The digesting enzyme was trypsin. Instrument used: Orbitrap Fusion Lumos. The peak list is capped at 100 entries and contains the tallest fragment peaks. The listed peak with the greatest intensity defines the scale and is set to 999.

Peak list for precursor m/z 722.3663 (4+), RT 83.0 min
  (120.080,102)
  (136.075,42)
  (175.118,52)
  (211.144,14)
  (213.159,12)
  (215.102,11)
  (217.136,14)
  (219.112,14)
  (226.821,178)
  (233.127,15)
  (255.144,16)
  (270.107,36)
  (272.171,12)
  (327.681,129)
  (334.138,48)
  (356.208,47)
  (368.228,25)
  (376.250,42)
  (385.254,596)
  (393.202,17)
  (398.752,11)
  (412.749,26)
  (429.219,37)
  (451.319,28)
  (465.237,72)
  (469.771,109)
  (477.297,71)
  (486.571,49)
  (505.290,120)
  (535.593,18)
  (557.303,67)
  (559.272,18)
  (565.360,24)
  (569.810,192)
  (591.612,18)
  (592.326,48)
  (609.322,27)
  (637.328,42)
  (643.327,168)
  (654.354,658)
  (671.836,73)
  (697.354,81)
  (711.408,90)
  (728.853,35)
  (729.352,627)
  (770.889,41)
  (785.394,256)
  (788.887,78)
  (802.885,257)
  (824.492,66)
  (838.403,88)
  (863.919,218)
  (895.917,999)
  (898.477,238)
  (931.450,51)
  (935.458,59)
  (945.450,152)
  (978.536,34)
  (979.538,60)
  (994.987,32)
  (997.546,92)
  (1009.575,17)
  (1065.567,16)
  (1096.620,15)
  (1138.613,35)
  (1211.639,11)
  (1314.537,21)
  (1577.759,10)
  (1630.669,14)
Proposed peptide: (tmtpro)-ATPHINAEM(ox)GDFADVVLMPGDPLR, secure, 99%
PTMs: a TMTpro tag on the N-terminus and oxidation on M9; Chemical formula: C120[13C]7H201N31[15N]2O39S2; Calculated monoisotopic mass: 2885.4376 Da; Precursor error: -0.5 ppm; Intensity explained: 82%; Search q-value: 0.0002; Precursor neutral mass: 2885.436 Da
Peak labels: y(1) +R 175.118; y(3) +PL 385.254; y(5) +GD 557.303; y(6) +P 654.354; y(6)^2 327.681; y(7) +M 785.394; y(7)^2 393.202; y(8) +L 898.477; y(9) +V 997.546; y(10) +V 1096.620; y(11) +D 1211.639; b(1) +(tmtpro)-A 376.250; b(2) +T 477.297; b(4) +PH 711.408; b(4)^2 356.208; b(5) +I 824.492; b(5)^2 412.749; b(6)^2 +N 469.771; b(7) +A 1009.575; b(7)^2 505.290; b(8) +E 1138.613; b(8)^2 569.810; b(9)^2 +M(ox) 643.327; b(10)^2 +G 671.836; b(11)^2 +D 729.352; b(12)^2 +F 802.885; b(13)^2 +A 838.403; b(14)^2 +D 895.917; b(15)^2 +V 945.450; b(16)^2 +V 994.987; y(3)-NH3 368.228; y(6)-NH3 637.328; y(9)-H2O 979.538; int(PL) 211.144; int(VL) 213.159; int(DV) 215.102; int(FA) 219.112; int(PGD) 270.107; int(DFA) 334.138; imm. F 120.080
Probably mixed in: (tmtpro)-ASELDDYSPYGYLLPR, 3+, precursor 721.70. Ions: y(2) 272.171; b(3) 592.326; b(6) 935.458; y(8) 978.536; y(9) 1065.567